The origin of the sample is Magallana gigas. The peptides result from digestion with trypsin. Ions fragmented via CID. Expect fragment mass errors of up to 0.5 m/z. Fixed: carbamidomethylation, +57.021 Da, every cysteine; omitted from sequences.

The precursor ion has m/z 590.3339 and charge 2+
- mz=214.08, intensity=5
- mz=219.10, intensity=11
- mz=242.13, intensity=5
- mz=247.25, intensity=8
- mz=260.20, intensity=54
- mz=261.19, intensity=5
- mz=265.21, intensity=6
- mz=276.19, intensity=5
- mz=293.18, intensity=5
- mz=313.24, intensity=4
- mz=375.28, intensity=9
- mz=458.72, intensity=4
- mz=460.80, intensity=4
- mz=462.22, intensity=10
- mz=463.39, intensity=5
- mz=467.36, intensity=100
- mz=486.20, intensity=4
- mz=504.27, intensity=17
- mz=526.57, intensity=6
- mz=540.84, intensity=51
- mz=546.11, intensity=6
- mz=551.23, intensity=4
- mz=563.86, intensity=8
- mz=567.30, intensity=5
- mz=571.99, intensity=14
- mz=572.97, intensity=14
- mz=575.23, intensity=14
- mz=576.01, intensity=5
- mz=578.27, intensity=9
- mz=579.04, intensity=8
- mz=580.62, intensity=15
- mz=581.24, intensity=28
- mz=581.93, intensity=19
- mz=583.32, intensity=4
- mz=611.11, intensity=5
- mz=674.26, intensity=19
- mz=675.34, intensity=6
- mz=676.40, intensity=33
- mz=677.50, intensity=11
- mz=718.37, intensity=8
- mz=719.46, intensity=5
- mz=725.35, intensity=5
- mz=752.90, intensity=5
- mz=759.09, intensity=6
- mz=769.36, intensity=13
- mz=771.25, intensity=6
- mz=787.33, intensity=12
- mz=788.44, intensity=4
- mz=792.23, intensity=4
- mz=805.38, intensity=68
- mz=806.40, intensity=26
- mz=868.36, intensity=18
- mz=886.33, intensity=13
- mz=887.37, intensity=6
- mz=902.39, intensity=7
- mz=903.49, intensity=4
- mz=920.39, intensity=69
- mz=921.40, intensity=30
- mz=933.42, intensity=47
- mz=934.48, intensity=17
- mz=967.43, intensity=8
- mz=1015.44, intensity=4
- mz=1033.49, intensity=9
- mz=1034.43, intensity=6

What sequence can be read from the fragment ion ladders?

With m/z 590.3339 and charge 2+, the precursor has a neutral mass of 1178.653 Da.

y ions read from the C-terminal end; the starting point is water plus a proton (19.018):
y2 260.20: +241.18 = possibly K/Q + L/I
y4 462.22: +202.02 = possibly A + M, or D + S, or T + T
y5 575.23: +113.01 = L/I
y6 676.40: +101.17 = T
y7 805.38: +128.98 = E
y8 933.42: +128.04 = K/Q
Remaining mass between the last y ion and MH+: 246.24 = possibly D + M, or F + V, or M(+15.99) + V

Stepping through the b ions from the N-terminus, beginning from a proton (1.007):
b2 247.25: +246.24 = possibly D + M, or F + V, or M(+15.99) + V
b4 504.27: +257.02 = possibly A + W, or C(+57.02) + P, or E + K/Q, or R + T
b6 718.37: +214.10 = possibly D + V, or L/I + T
b8 920.39: +202.02 = possibly A + M, or D + S, or T + T
b9 1033.49: +113.10 = L/I
MH+ - H2O - last b ion: 128.16 = K/Q

Result: [246.24 Da](K/Q)ETL[202.02 Da]L(K/Q), incomplete where a mass is shown. L is written for L/I.

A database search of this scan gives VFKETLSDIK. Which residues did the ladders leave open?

VF weighs 246.137, for the gap of 246.24.
SD weighs 202.059, for the gap of 202.02.
Calculated mass 1178.655 Da; observed 1178.653 Da.

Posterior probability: 0.99
Assignments: 467.36 = y8 2+ | 920.39 = b8 | 805.38 = y7 | 260.20 = y2 | 540.84 = y9 2+ | 933.42 = y8 | 676.40 = y6 | 921.40 = b8 iso1 | 581.24 = precursor-H2O 2+ | 806.40 = y7 iso1 | 504.27 = b4 | 934.48 = y8 iso1 | 575.23 = y5 | 787.33 = y7-H2O or b7-H2O | 219.10 = a2 | 677.50 = y6 iso1 | 462.22 = y4 | 1033.49 = b9 | 375.28 = b3 or y3 | 718.37 = b6 | 247.25 = b2 | 902.39 = b8-H2O | 1034.43 = b9 iso1 | 242.13 = y2-H2O | 486.20 = b4-H2O | 1015.44 = b9-H2O